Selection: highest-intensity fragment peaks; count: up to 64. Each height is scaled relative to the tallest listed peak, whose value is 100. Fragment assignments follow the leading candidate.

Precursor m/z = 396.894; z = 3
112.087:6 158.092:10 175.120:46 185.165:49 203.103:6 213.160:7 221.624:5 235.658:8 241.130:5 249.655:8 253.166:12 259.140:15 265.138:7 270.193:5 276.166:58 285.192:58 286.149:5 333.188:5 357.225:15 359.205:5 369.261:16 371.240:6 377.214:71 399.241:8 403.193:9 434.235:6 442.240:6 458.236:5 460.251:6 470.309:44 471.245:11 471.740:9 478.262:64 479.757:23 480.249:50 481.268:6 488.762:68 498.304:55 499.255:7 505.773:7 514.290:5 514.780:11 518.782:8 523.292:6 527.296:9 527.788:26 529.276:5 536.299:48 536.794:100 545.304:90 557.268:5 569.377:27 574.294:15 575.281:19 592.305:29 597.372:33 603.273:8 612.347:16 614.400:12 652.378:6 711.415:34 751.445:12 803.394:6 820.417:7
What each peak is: 536.79 y9-NH3++, 545.30 y9++, 377.21 y3, 488.76 y8++, 478.26 y4, 276.17 y2, 498.30 b4, 480.25 y8-NH3++, 185.17 a2, 536.30 y9-H2O++, 175.12 y1, 470.31 a4, 711.42 b6, 597.37 b5, 592.31 y5, 569.38 a5, 479.76 y8-H2O++, 575.28 y5-NH3, 369.26 b3, 259.14 y2-NH3, 574.29 y5-H2O, 158.09 y1-NH3, 249.66 b4++, 213.16 b2, 820.42 y7, 460.25 y4-H2O, 203.10 int(TT), 803.39 y7-NH3, 112.09 R-NH3 immonium, 270.19 int(IR), 359.21 y3-H2O, 286.15 int(RE)
Assignment: VIREVNTTTR (confident)
Formula: C49H89N17O17
Matched intensity: 76%
Measured neutral mass: 1187.660 Da
Order not fixed by the main ion series: none

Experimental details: Conditions of this sample: run type: standard. MS2 fragmentation method: HCD. No biological sample was used; the peptides were synthesised.